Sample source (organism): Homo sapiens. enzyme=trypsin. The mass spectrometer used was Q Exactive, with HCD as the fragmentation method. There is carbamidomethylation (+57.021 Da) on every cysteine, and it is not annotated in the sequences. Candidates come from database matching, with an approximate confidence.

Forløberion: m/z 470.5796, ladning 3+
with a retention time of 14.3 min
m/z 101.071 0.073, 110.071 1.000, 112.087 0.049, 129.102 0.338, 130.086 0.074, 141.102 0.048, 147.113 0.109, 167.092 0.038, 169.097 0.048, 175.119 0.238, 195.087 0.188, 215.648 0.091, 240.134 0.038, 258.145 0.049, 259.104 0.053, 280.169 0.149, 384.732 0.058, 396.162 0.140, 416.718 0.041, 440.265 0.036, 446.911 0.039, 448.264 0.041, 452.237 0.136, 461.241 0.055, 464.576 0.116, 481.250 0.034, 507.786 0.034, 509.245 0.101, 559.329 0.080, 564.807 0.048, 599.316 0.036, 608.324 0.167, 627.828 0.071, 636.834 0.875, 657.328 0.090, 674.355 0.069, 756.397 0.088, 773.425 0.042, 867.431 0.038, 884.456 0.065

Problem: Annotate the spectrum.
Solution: 101.071 = immonium Q, 110.071 = immonium H, 112.087 = immonium R-NH3, 167.092 = a2, 175.119 = y1, 195.087 = b2, 215.648 = y3^2+, 259.104 = internal GSN, 280.169 = y4^2+, 396.162 = b4, 464.576 = precursor-H2O^3+, 481.250 = a5, 507.786 = y8^2+, 509.245 = b5, 559.329 = y4, 564.807 = y9^2+, 599.316 = y10-H2O^2+, 608.324 = y10^2+, 627.828 = y11-H2O^2+, 636.834 = y11^2+, 657.328 = y5-NH3, 674.355 = y5, 756.397 = y6-NH3, 773.425 = y6, 884.456 = y7-NH3

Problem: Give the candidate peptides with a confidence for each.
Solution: HGSNIQVDEVRR [0.99]